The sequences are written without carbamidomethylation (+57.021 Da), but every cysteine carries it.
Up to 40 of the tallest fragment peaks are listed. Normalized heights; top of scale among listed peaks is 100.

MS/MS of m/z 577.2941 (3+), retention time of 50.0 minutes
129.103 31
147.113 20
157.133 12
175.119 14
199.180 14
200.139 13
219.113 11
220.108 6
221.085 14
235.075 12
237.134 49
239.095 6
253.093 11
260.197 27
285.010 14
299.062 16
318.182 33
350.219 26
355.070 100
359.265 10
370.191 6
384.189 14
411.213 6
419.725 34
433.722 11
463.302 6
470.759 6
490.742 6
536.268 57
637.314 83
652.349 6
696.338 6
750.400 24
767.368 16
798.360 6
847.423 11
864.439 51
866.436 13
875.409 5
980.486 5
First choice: HDKLSDAVNLTGGTSSK (confident)
Mods: none
Theoretical neutral mass: 1728.8642 Da
Precursor error: -2.2 ppm
Matched intensity: 44%
Protein match: Colicin I receptor (cirA, P17315)
Species: Escherichia coli
Precursor neutral mass: 1728.860 Da
Matched peaks: y1-H2O 129.103, y1 147.113, b2 253.093, b7^2 384.189, b8^2 433.722, b9^2 490.742, y6 536.268, y7 637.314, b6 696.338, y8 750.400, b7 767.368, y9-NH3 847.423, y9 864.439, b8 866.436, b9 980.486

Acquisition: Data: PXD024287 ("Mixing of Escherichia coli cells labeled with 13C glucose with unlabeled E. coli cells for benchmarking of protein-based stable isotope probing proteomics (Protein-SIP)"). Organism of origin: Escherichia coli. Benchmark for protein-based stable isotope probing (Protein-SIP) algorithms. Escherichia coli was grown to near-complete labeling on M9 glucose in which 1% or 10% of the glucose was single-carbon (13C2) or fully labeled (13C1-6) 13C glucose, in triplicate cultures. Labeled cells were then mixed with unlabeled cells at fixed ratios (50% to 99% unlabeled) to test quantification of partial labeling. The digestion used trypsin. Instrument: Q Exactive Plus; fragmentation: HCD.